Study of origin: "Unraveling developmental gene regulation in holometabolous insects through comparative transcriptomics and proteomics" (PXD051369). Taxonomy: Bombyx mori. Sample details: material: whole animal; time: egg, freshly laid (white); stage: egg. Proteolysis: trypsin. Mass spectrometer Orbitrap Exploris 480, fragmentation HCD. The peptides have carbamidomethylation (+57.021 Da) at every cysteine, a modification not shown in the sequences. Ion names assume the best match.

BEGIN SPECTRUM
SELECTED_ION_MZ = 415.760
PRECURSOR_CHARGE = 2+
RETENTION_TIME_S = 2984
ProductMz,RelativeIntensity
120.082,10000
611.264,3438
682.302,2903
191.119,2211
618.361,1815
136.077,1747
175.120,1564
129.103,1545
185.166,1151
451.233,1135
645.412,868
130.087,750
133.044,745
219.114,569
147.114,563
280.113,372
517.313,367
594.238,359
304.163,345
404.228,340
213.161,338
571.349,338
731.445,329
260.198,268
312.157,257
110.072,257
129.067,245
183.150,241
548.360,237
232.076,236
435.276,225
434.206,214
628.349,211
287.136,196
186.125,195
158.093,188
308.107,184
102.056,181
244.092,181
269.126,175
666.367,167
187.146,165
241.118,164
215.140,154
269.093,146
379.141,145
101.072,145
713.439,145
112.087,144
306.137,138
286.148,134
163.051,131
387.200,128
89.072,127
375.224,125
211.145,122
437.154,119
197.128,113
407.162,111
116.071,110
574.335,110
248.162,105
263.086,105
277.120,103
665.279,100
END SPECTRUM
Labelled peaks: 175.120: y1 +R, 404.228: y3 +TQ, 517.313: y4 +L, 618.361: y5 +T, 731.445: y6 +L, 213.161: b2 +VL, 158.093: y1-NH3, 387.200: y3-NH3, 713.439: y6-H2O, 185.166: a2, 101.072: imm(Q), 112.087: imm(R-NH3)
ID: VLTLTQR (confident, 99%)
Modified residues: none
Chemical formula: C36H67N11O11
Monoisotopic mass: 829.5022 Da
Bonds covered: 5 of 6
Measured neutral mass: 829.505 Da
Order not fixed by the main ion series: T5-Q6